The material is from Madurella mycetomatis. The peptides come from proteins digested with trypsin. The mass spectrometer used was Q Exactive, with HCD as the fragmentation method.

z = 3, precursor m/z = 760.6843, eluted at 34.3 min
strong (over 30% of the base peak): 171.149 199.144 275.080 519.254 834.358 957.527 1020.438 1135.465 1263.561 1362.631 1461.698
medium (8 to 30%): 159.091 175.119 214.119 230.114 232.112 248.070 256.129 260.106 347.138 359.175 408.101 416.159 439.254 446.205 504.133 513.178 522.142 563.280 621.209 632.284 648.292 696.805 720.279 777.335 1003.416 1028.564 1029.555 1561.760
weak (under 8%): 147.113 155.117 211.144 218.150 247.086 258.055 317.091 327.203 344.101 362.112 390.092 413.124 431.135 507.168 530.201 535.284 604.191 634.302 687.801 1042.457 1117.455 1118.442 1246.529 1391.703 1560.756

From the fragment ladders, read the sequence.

The precursor ion (m/z 760.6843, charge 3+) has a neutral mass of 2279.031 Da.

Beginning at water plus a proton (19.018), read the y ions from the C-terminus:
y1 175.119: +156.101 = R
y? 519.254: +344.135 = an unresolved gap
y? 648.292: +129.038 = E
y? 777.335: +129.043 = E
y? 834.358: +57.023 = G
y? 1020.438: +186.080 = W
y? 1135.465: +115.027 = D
y? 1263.561: +128.096 = K
y? 1362.631: +99.070 = V
y? 1461.698: +99.067 = V
y? 1560.756: +99.058 = V
Interval from the last y ion to the full peptide (MH+): 719.28 = an unresolved gap

From the N-terminus, the b series, with one proton (1.007) as its origin:
b2 199.144: +198.137 = a gap consistent with V + V
b? 720.279: +521.135 = an unresolved gap

So far the sequence reads {198.137}{521.135}VVVKDWGEE{344.135}R, with masses in place of the unread parts.

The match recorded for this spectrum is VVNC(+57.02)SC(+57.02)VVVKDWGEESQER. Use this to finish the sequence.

The gap of 198.137 is VV, calculated 198.137.
The gap of 521.135 is NC(+57.02)SC(+57.02), calculated 521.136.
The gap of 344.135 is SQE, calculated 344.133.
Calculated mass 2279.031 Da; observed 2279.031 Da.

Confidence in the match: very strong, 99%
Ions assigned: 159.091 = imm(W), 171.149 = a(2), 175.119 = y(1), 199.144 = b(2), 214.119 = internal VN, 232.112 = internal C(+57.02)V-28, 247.086 = internal NC(+57.02)-28, 248.070 = internal C(+57.02)S, 260.106 = internal C(+57.02)V, 275.080 = internal NC(+57.02), 344.101 = internal NC(+57.02)S-18, 347.138 = internal SC(+57.02)V, 359.175 = internal C(+57.02)VV, 362.112 = internal NC(+57.02)S, 390.092 = internal C(+57.02)SC(+57.02)-18, 408.101 = internal C(+57.02)SC(+57.02), 446.205 = internal SC(+57.02)VV, 507.168 = internal C(+57.02)SC(+57.02)V, 519.254 = y(4), 522.142 = internal NC(+57.02)SC(+57.02), 632.284 = y(10)^2+, 648.292 = y(5), 720.279 = b(6), 777.335 = y(6), 834.358 = y(7), 1003.416 = y(8)-17, 1020.438 = y(8), 1117.455 = y(9)-18, 1118.442 = y(9)-17, 1135.465 = y(9), 1246.529 = y(10)-17, 1263.561 = y(10), 1362.631 = y(11), 1461.698 = y(12), 1560.756 = y(13), 1561.760 = y(13) iso1
Likely interfering peptide: KAEYAPLLDEATAK, charge 2, m/z 760.40; its peaks: 147.113 = y(1), 218.150 = y(2), 563.280 = b(5), 634.302 = y(6), 957.527 = y(9), 1028.564 = y(10), 1391.703 = y(13)